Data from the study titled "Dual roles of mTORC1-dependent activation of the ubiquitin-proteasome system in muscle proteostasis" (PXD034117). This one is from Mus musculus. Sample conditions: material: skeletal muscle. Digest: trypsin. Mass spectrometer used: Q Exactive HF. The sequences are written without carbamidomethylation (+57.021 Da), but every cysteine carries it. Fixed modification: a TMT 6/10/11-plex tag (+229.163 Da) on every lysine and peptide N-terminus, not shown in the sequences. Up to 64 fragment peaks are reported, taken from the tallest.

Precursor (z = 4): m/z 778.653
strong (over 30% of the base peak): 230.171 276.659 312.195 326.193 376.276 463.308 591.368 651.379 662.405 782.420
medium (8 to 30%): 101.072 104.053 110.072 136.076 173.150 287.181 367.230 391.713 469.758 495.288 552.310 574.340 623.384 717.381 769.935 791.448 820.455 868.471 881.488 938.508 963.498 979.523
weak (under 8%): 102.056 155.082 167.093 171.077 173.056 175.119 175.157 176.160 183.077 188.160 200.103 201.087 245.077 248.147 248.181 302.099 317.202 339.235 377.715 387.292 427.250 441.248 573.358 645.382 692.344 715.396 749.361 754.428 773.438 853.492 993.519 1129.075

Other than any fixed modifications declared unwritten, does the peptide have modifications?
None to report.

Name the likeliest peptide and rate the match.
HQGVMVGMGQKDCYVGDEAQSK
ID confidence: 99%

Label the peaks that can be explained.
y1 376.276, y2 463.308, y3 591.368, y4 662.405, y5 791.448, y7 963.498, b1 367.230, b2 495.288, b2++ 248.147, b3 552.310, b3++ 276.659, b4 651.379, b4++ 326.193, b5 782.420, b5++ 391.713, b6 881.488, b6++ 441.248, b7 938.508, b7++ 469.758, y3-H2O 573.358, y3-NH3 574.340, y3-H2O++ 287.181, y4-NH3 645.382, y5-H2O 773.438, a1 339.235, a4 623.384, a5 754.428, a6 853.492, internal GD 173.056, internal EA-H2O 183.077, internal AQ 200.103, internal EA 201.087, internal DE 245.077, internal GDE 302.099, Q immonium 101.072, E immonium 102.056, M immonium 104.053, H immonium 110.072, Y immonium 136.076, cleaved tag 230.171

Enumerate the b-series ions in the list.
b1, b2, b3, b4, b5, b6 and b7.

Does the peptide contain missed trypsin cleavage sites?
No cut occurred after K11, so the count is 1.

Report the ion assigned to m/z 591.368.
The ion y3 gives the peak at m/z 591.368; it corresponds to the last 3 residues (QSK), charge 1+.

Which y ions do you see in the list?
y1, y2, y3, y4, y5 and y7.